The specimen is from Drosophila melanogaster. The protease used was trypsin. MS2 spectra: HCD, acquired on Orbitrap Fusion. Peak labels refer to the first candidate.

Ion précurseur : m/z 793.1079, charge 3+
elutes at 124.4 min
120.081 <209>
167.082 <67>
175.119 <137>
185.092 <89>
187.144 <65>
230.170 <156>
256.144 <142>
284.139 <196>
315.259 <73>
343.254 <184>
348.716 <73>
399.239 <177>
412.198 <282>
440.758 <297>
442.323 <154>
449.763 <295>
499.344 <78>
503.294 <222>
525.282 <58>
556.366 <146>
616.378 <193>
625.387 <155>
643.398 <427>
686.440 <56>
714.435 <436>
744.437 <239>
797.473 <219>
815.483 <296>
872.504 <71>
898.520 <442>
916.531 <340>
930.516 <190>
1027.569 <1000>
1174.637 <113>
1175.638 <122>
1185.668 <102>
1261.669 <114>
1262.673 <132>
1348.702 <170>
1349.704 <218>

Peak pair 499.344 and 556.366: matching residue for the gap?
Difference 57.022, in line with glycine (G) (residue mass 57.021).

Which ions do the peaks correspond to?
120.081 [immonium F]; 175.119 [y1]; 230.170 [whole tag]; 256.144 [internal PW-CO]; 284.139 [internal PW]; 315.259 [a1]; 343.254 [b1]; 399.239 [y3-NH3]; 412.198 [internal PWQ]; 442.323 [b2]; 499.344 [b3]; 503.294 [y4]; 525.282 [internal PWQI]; 556.366 [b4]; 616.378 [y5]; 625.387 [b5-H2O]; 643.398 [b5]; 686.440 [a6]; 714.435 [b6]; 744.437 [y6]; 797.473 [b7-H2O]; 815.483 [b7]; 898.520 [b8-H2O]; 916.531 [b8]; 930.516 [y7]; 1027.569 [y8]; 1174.637 [y9]; 1175.638 [y9 13C]; 1185.668 [b11-H2O]; 1261.669 [y10]; 1262.673 [y10 13C]; 1348.702 [y11]; 1349.704 [y11 13C]

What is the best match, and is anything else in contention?
  [TMT6plex]-IVGGSATTISSFPWQISLQR, 0.99

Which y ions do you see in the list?
y1, y4, y5, y6, y7, y8, y9, y10 and y11.

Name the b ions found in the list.
b1, b2, b3, b4, b5, b6, b7 and b8.

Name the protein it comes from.
Trypsin delta (deltaTry, C0HKA2), residues 31 to 50; number of other genes with the same peptide: 3.